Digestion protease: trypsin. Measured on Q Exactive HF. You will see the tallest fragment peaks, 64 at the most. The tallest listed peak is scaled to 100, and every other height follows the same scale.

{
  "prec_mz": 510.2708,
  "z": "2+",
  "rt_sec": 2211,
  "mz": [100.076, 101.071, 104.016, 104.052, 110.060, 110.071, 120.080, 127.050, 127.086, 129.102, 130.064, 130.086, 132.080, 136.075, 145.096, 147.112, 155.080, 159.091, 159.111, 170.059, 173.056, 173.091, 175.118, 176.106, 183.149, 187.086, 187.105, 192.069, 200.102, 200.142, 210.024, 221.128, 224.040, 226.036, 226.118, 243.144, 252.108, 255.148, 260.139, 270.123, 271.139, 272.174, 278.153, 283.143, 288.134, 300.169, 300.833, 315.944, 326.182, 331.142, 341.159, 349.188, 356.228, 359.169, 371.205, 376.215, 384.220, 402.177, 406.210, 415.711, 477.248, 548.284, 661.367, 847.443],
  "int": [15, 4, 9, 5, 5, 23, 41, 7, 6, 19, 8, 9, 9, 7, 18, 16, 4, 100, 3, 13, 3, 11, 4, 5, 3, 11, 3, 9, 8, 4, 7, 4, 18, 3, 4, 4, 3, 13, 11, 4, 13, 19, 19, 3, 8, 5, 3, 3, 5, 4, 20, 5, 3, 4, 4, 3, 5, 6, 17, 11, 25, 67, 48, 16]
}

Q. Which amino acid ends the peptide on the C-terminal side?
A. Lysine, K.

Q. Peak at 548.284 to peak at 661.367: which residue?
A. The two peaks differ by 113.083; this matches leucine or isoleucine (L/I), residue mass 113.084.

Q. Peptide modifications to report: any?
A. No modifications to list.

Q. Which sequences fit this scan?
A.
* ATWLAAGAMK (very high)

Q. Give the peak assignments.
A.
104.052  imm. M
129.102  y1-H2O
130.086  y1-NH3
145.096  a2
147.112  y1
155.080  b2-H2O
159.091  imm. W
173.091  b2
200.102  AAG internal
260.139  y2-H2O
270.123  TW-H2O internal
271.139  AAGA internal
272.174  WL-CO internal
278.153  y2
288.134  TW internal
300.169  WL internal
331.142  AGAM internal
341.159  b3-H2O
349.188  y3
359.169  b3
371.205  WLA internal
406.210  y4
415.711  y8-NH3^2+
477.248  y5
548.284  y6
661.367  y7
847.443  y8

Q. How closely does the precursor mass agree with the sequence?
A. Theoretical m/z 510.2708; mass error +0.1 ppm.

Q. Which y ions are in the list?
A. y1, y2, y3, y4, y5, y6, y7 and y8.